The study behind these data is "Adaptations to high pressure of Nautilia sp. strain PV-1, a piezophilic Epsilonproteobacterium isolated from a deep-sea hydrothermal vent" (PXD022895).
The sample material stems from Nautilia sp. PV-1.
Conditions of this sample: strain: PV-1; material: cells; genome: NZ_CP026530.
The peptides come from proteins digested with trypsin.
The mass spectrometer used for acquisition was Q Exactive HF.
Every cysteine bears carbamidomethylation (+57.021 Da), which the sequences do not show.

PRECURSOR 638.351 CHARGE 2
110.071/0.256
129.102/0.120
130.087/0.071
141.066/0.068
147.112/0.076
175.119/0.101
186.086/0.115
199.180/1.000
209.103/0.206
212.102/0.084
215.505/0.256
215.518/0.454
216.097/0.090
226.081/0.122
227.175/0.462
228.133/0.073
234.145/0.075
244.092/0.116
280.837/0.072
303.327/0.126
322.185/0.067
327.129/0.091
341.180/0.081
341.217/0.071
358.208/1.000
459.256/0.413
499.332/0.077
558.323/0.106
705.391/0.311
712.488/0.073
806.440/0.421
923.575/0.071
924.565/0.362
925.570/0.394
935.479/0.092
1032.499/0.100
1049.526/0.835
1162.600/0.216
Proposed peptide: ILNETFVTPNK, probability 99%
Modifications: none
Calculated mass: 1274.6871 Da
Intensity explained: 67%
Cleavages seen: 9 of 10
What each peak is:
129.10,y1-H2O
130.09,y1-NH3
147.11,y1
199.18,a2
212.10,internal-PN
216.10,internal-NE-CO
226.08,internal-NE-H2O
227.18,b2
228.13,internal-LN
244.09,internal-NE
341.18,y3-NH3
341.22,b3
358.21,y3
459.26,y4
558.32,y5
705.39,y6
806.44,y7
935.48,y8
1032.50,y9-NH3
1049.53,y9
1162.60,y10